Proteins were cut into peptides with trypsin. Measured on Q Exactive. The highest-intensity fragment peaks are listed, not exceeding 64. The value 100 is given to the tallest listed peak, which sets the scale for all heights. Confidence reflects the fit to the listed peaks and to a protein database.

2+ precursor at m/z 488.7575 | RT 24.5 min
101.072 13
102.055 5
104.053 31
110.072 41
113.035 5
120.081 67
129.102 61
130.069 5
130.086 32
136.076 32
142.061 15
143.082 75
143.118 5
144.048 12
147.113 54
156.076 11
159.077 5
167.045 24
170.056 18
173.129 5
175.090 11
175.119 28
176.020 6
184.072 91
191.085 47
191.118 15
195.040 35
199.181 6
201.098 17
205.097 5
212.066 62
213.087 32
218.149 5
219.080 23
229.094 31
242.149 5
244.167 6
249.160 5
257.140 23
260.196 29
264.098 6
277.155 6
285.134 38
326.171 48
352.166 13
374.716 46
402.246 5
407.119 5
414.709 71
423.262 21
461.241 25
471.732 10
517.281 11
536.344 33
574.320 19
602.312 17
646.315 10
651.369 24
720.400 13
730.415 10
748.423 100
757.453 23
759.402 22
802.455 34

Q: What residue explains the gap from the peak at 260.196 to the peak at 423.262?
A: Gap of 163.066 observed, consistent with residue mass 163.063 for tyrosine (Y).

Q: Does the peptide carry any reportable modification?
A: The answer is no.

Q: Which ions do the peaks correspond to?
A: y1 (147.113), y2 (260.196), y3 (423.262), y4 (536.344), y5 (651.369), y6 (748.423), y6^2 (374.716), b2 (229.094), y1-H2O (129.102), y1-NH3 (130.086), y6-H2O (730.415), b2-NH3 (212.066), a2 (201.098), int. PDL (326.171), immonium Y (136.076)

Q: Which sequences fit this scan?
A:
* NNPDLYLK: 0.99

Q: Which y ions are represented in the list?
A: y1, y2, y3, y4, y5 and y6.

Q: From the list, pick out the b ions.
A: b2.

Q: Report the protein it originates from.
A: Deoxyribonuclease TATDN1 (TATDN1, Q6P1N9), residues 87 to 94.